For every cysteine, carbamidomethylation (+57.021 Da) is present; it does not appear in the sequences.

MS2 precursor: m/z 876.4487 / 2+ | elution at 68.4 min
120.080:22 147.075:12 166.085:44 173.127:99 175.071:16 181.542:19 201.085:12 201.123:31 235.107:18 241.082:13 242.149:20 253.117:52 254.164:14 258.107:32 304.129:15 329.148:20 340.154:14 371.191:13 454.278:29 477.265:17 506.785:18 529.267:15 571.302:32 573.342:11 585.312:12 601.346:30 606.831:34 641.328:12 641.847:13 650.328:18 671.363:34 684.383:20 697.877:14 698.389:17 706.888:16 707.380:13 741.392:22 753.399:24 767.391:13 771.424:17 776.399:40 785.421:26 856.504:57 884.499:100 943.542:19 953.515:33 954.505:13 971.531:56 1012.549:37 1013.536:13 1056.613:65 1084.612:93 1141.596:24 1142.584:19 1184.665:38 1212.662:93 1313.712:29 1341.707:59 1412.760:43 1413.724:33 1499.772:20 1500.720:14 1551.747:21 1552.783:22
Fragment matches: y1 (166.085); y2 (253.117); y3 (340.154); y14^2 (776.399); b2 (201.123); b4 (454.278); b5 (601.346); b6 (698.389); b7 (785.421); b8 (884.499); b9 (971.531); b10 (1084.612); b11 (1212.662); b11^2 (606.831); b12 (1341.707); b12^2 (671.363); b13 (1412.760); b13^2 (706.888); b14 (1499.772); y2-H2O (235.107); y14-H2O^2 (767.391); b9-H2O (953.515); b9-NH3 (954.505); b9-H2O^2 (477.265); b13-H2O^2 (697.877); b14-H2O^2 (741.392); a2 (173.127); a8 (856.504); a10 (1056.613); a12 (1313.712); int SS-CO (147.075); int SS (175.071); int EA (201.085); int LQ (242.149); int QE (258.107); int LQE (371.191); int PRFPS (585.312); int PRFPSV (684.383); imm F (120.080)
Top candidate: SLPRFPSVSLQEASSF, 0.99
Mods: none | Molecular formula: C79H122N20O25 | Calculated monoisotopic mass: 1750.8890 Da | Share of listed intensity explained: 73% | Cleavages seen: 13 of 15 | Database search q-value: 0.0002 | Source protein: Proline-rich protein 4 (PRR4, Q16378) | Protein positions: 103-118 | Organism: Homo sapiens | Observed mass: 1750.883 Da | Residues the ladder does not order: S1-L2, P3-R4

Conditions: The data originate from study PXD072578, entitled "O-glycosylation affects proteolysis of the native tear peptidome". The sample originates from Homo sapiens. Sample details: material: tear fluid; extract: endogenous peptides (10 kDa filtrate). Which protease was used? None; the peptides were measured undigested. Instrument and fragmentation method: Orbitrap Eclipse, HCD.